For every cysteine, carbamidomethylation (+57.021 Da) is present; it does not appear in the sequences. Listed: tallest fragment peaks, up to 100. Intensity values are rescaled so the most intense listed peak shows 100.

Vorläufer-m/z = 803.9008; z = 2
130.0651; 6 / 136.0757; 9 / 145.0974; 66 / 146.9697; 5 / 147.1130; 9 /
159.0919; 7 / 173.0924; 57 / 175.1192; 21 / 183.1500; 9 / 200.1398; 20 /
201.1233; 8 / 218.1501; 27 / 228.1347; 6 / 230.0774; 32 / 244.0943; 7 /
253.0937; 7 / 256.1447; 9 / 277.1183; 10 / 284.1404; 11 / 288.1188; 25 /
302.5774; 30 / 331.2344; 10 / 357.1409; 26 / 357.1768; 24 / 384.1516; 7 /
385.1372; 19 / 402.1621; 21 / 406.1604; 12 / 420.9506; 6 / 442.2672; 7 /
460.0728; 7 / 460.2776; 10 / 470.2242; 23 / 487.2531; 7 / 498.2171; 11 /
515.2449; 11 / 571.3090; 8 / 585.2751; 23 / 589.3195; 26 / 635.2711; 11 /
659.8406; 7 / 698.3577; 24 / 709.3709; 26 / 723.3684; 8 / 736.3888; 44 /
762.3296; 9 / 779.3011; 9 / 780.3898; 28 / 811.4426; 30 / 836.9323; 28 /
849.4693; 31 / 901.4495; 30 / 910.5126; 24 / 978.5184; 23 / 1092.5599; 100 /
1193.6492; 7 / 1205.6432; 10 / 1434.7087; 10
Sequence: TADNINELFEEIAK
Estimated probability: 0.99
Formula: C70H111N17O26
Share of listed intensity explained: 60%
Bonds covered: 12 of 13
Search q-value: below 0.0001
Protein match: Ras-related protein Rab5 (KK1_025059, A0A151SE45)
Location: 179-192
Neutral mass: 1605.787 Da
Residues whose order the peaks leave open: T1-A2
Labelled peaks: 1092.5599 (y9) | 145.0974 (a2) | 173.0924 (b2) | 736.3888 (y6) | 230.0774 (internal-DN) | 849.4693 (y7) | 218.1501 (y2) | 589.3195 (y5) | 288.1188 (b3) | 357.1768 (internal-INE) | 978.5184 (y8) | 402.1621 (b4) | 200.1398 (y2-H2O) | 385.1372 (b4-NH3) | 406.1604 (internal-FEE) | 498.2171 (b5-NH3) | 515.2449 (b5) | 1434.7087 (y12) | 460.2776 (y4) | 331.2344 (y3) | 1205.6432 (y10) | 277.1183 (internal-FE) | 147.1130 (y1) | 571.3090 (y5-H2O) | 201.1233 (y2-NH3) | 487.2531 (a5) | 384.1516 (b4-H2O) | 442.2672 (y4-H2O) | 244.0943 (internal-NE) | 228.1347 (internal-NI)

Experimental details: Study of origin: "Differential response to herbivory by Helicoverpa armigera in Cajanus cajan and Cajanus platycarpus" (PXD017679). The sample was sourced from Cajanus cajan. The peptides result from digestion with trypsin. Tandem mass spectra were obtained on Q Exactive HF.